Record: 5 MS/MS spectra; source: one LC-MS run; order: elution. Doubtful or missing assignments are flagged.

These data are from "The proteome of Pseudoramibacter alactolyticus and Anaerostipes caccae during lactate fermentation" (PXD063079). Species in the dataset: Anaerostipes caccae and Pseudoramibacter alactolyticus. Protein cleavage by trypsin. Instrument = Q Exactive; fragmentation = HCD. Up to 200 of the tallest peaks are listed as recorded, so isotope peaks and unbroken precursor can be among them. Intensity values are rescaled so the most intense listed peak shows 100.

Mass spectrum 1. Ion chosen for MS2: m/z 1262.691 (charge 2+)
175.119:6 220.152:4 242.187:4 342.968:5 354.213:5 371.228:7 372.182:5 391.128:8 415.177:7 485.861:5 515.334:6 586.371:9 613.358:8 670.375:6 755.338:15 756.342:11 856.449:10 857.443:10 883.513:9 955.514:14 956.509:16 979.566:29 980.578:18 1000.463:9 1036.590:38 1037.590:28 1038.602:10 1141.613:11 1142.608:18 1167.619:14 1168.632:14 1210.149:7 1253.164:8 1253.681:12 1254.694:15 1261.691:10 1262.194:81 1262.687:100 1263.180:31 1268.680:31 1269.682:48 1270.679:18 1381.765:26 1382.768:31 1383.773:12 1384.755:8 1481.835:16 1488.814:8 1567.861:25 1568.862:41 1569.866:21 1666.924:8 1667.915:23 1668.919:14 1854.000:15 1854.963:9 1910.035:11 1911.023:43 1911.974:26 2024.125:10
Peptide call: LKEELGGEVSVITMGPPQAAQVIR isolated at M+2 (firm)
Fragment matches: 1262.687 -> prec²⁺ 2nd isotope, 1262.194 -> prec²⁺ isotope, 1269.682 -> y(12) isotope, 1911.023 -> y(19) isotope, 1568.862 -> y(15) isotope, 1036.590 -> y(10), 1382.768 -> y(13) isotope, 1263.180 -> prec²⁺ 3rd isotope, 1268.680 -> y(12), 979.566 -> y(9), 1037.590 -> y(10) isotope, 1381.765 -> y(13), 1567.861 -> y(15), 1667.915 -> y(16) isotope, 1569.866 -> y(15) 2nd isotope, 1270.679 -> y(12) 2nd isotope, 1142.608 -> b(11) isotope, 956.509 -> b(9) isotope, 1254.694 -> b(12), 1668.919 -> y(16) 2nd isotope, 955.514 -> b(9), 1168.632 -> y(11) isotope, 1167.619 -> y(11), 1383.773 -> y(13) 2nd isotope, 1141.613 -> b(11), 1910.035 -> y(19), 1261.691 -> prec²⁺, 1038.602 -> y(10) 2nd isotope, 856.449 -> b(8), 586.371 -> y(5), 1253.164 -> prec-NH3²⁺, 1666.924 -> y(16), 613.358 -> b(5), 371.228 -> b(3), 515.334 -> y(4), 175.119 -> y(1), 670.375 -> b(6), 242.187 -> b(2)

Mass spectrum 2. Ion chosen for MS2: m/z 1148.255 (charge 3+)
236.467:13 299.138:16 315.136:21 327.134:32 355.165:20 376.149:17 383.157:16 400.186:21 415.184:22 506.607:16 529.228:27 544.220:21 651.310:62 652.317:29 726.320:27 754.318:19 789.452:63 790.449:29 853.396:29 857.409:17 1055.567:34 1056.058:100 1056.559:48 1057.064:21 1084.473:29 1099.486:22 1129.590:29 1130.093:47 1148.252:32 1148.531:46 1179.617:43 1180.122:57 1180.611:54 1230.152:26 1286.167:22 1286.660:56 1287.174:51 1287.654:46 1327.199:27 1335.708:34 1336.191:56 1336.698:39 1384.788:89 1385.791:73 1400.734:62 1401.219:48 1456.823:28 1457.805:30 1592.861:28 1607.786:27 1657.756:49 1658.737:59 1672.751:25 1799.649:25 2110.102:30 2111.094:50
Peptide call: NIGDEIEVNVTFPEQ[+0.9840]YHAPELAGKPAVFEVK isolated at M+1 (speculative) or NIGDEIEVNVTFPEQYHAPELAGKPAVFEVK isolated at M+2 (speculative) or NIGDEIEVN[+0.9840]VTFPEQYHAPELAGKPAVFEVK isolated at M+1 (speculative)
A deamidated peptide is hard to tell from a heavier isotope of the unmodified one.
Fragment matches for the first candidate: 1056.058 -> y(19)²⁺, 1384.788 -> y(13), 1385.791 -> y(13) isotope, 789.452 -> y(7), 1400.734 -> y(25)²⁺, 1336.191 -> y(24)²⁺, 1286.660 -> y(23)²⁺, 2111.094 -> y(19), 1056.559 -> y(19)²⁺ isotope, 1130.093 -> y(20)²⁺ isotope, 1336.698 -> y(24)²⁺ isotope, 790.449 -> y(7) isotope, 853.396 -> b(8)-NH3, 1129.590 -> y(20)²⁺, 1592.861 -> y(15), 529.228 -> b(5), 1327.199 -> y(24)-H2O²⁺, 1607.786 -> y(29)²⁺, 415.184 -> internal-IGDE, 400.186 -> b(4), 1057.064 -> y(19)²⁺ 2nd isotope, 754.318 -> b(7)-NH3, 383.157 -> b(4)-NH3

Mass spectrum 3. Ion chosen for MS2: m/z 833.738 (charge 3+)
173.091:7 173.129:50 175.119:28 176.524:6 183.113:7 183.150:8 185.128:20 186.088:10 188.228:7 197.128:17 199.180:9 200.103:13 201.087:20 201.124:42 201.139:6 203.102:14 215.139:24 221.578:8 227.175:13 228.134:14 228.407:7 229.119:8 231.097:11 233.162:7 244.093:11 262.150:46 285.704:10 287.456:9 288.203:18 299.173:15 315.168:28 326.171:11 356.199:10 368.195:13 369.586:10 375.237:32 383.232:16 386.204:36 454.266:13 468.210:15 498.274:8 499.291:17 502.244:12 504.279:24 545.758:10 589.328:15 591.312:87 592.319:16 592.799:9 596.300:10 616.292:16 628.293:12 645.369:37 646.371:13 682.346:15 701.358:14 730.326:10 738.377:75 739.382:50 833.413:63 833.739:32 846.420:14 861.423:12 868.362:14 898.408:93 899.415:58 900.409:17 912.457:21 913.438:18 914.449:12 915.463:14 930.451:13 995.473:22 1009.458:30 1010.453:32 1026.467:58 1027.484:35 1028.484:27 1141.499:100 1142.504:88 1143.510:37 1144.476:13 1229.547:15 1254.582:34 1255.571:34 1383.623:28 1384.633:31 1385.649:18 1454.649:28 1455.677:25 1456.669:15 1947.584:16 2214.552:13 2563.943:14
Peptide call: SLNALNSETLAELDQC[+57.0215]FSEISR isolated at M+2 (firm)
Fragment matches: 1141.499 -> y(9), 898.408 -> y(7), 1142.504 -> y(9) isotope, 591.312 -> y(5), 738.377 -> y(6), 1026.467 -> y(8), 899.415 -> y(7) isotope, 173.129 -> a(2), 739.382 -> y(6) isotope, 262.150 -> y(2), 201.124 -> b(2), 1143.510 -> y(9) 2nd isotope, 386.204 -> b(4), 1254.582 -> y(10), 375.237 -> y(3), 1010.453 -> y(8)-NH3 isotope, 1384.633 -> y(11) isotope, 1009.458 -> y(8)-NH3, 175.119 -> y(1), 315.168 -> b(3), 1383.623 -> y(11), 1454.649 -> y(12), 504.279 -> y(4), 215.139 -> internal-TL, 912.457 -> b(9)-H2O, 185.128 -> internal-AL, 201.087 -> internal-AE, 913.438 -> b(9)-NH3, 197.128 -> internal-TL-H2O, 499.291 -> b(5), 592.319 -> y(5) isotope, 299.173 -> internal-LNA, 682.346 -> b(7)-H2O, 203.102 -> internal-ET-CO, 228.134 -> internal-LN, 930.451 -> b(9), 368.195 -> b(4)-H2O, 914.449 -> b(9)-NH3 isotope, 244.093 -> internal-DQ, 231.097 -> internal-ET, 596.300 -> b(6)-NH3, 186.088 -> internal-NA, 229.119 -> internal-LD, 183.113 -> b(2)-H2O, 173.091 -> internal-AE-CO

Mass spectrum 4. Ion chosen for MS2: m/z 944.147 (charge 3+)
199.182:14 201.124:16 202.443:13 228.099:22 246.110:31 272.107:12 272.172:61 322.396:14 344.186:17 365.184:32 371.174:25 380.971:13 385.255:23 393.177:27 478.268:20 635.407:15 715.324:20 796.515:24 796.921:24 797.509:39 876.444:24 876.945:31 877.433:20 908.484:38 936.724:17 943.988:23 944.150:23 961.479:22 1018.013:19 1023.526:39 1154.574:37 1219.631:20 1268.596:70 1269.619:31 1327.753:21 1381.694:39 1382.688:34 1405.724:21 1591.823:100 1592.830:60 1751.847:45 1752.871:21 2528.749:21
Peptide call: TSGFIGTMLGIC[+57.0215]PLLNMDSEGHLIPR isolated at M+1 (firm)
Fragment matches: 1591.823 -> y(14), 1268.596 -> y(11), 272.172 -> y(2), 1592.830 -> y(14) isotope, 1751.847 -> y(15), 1381.694 -> y(12), 1023.526 -> y(9), 908.484 -> y(8), 1154.574 -> y(10), 1382.688 -> y(12) isotope, 365.184 -> a(4), 876.945 -> y(15)²⁺ isotope, 246.110 -> b(3), 393.177 -> b(4), 371.174 -> internal-IC[+57.0215]P, 876.444 -> y(15)²⁺, 385.255 -> y(3), 228.099 -> b(3)-H2O, 961.479 -> y(17)²⁺, 1018.013 -> y(18)²⁺, 635.407 -> y(5)

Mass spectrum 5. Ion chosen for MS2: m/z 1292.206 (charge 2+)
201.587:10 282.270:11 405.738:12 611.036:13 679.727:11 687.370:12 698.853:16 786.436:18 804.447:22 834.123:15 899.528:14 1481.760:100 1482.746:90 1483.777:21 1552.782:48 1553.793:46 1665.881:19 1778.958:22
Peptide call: TLETFIVLLAPFAPHISEELWR isolated at M+1 (tentative)
Fragment matches: 1481.760 -> y(12), 1552.782 -> y(13), 1553.793 -> y(13) isotope, 804.447 -> b(7), 1778.958 -> y(15), 1665.881 -> y(14), 786.436 -> b(7)-H2O, 899.528 -> b(8)-H2O, 687.370 -> b(6)-H2O